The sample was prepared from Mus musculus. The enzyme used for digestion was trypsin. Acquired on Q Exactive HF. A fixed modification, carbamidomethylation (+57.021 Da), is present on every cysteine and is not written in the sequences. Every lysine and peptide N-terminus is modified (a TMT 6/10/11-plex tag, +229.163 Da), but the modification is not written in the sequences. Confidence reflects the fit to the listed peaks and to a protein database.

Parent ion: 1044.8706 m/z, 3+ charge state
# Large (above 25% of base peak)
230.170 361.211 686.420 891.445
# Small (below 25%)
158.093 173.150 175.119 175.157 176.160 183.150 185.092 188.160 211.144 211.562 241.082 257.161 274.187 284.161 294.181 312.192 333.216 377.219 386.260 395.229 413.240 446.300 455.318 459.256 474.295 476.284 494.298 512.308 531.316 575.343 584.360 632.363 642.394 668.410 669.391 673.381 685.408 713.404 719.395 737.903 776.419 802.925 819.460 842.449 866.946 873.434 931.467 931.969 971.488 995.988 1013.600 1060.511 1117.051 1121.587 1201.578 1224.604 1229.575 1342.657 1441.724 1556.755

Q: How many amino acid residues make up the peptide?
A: Number of residues: 24.

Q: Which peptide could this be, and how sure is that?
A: MLTGSGDPKEEEEEELVDPLTTVR - secure

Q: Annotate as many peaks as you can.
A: 158.093 y1-NH3; 175.119 y1; 183.150 internal-PL-CO; 211.144 internal-PL; 230.170 whole tag; 257.161 y2-NH3; 274.187 y2; 294.181 internal-PLT-H2O; 312.192 internal-PLT; 333.216 a1; 361.211 b1; 413.240 internal-PLTT; 446.300 a2; 455.318 internal-PK; 459.256 y4-NH3; 474.295 b2; 476.284 y4; 512.308 internal-PLTTV; 575.343 b3; 584.360 internal-PKE; 632.363 b4; 668.410 y6-H2O; 669.391 y6-NH3; 673.381 b9++; 686.420 y6; 713.404 internal-PKEE; 719.395 b5; 737.903 b10++; 776.419 b6; 842.449 internal-PKEEE; 866.946 b12++; 873.434 b7-H2O; 891.445 b7; 931.467 b13++; 931.969 b13++ iso1; 971.488 internal-PKEEEE; 995.988 b14++; 1013.600 y9; 1060.511 b15++; 1117.051 b16++; 1121.587 y17++

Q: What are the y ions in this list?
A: y1, y2, y4, y6, y9 and y17.

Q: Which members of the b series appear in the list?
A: b1, b2, b3, b4, b5, b6, b7, b9, b10, b12, b13, b14, b15 and b16.

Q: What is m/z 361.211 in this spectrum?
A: m/z 361.211 is labelled b1, which refers to the first residue (M), charge 1+.